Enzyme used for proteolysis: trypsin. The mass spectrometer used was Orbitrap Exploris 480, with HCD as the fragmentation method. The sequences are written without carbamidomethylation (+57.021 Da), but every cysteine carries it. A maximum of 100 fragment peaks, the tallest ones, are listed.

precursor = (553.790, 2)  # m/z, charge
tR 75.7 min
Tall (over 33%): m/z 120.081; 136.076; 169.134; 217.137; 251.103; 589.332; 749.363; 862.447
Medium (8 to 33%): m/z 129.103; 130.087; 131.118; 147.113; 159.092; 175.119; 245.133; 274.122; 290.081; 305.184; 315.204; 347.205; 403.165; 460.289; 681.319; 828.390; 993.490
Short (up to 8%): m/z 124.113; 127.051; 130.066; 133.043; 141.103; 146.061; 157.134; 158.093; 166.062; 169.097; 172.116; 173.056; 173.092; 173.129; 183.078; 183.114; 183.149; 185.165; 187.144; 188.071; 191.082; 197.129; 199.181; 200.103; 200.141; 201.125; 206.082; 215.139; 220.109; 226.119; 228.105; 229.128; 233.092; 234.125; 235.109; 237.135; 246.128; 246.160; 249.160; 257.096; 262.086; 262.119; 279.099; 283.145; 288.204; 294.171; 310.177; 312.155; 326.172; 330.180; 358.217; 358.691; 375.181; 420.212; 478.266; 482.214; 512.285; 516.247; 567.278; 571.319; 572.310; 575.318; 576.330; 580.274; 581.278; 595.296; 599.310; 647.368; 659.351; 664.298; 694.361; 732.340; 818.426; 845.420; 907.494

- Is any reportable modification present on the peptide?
  Nope.

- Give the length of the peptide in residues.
  9 residues in total.

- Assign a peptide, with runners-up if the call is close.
  LMLCEITAR
How sure: near certain, 99%

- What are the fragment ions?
  133.04 immonium C(cam), 158.09 y1-NH3, 173.09 int(TA), 175.12 y1, 187.14 int(IT-CO), 197.13 int(IT-H2O), 215.14 int(IT), 217.14 a2, 229.13 y2-NH3, 245.13 b2, 246.13 int(LC-CO), 246.16 y2, 262.09 int(CE-CO), 274.12 int(LC), 290.08 int(CE), 330.18 y3-NH3, 347.21 y3, 358.22 b3, 375.18 y6(2+), 403.17 int(LCE), 460.29 y4, 516.25 int(LCEI), 571.32 y5-H2O, 572.31 y5-NH3, 589.33 y5, 732.34 y6-NH3, 749.36 y6, 845.42 y7-NH3, 862.45 y7, 993.49 y8
Likely co-fragmented peptide: VHIDDITLSSPPAYK (3+), giving 147.11 y1, 237.14 b2, 310.18 y2, 478.27 y4, 575.32 y5, 580.27 b5, 907.49 b8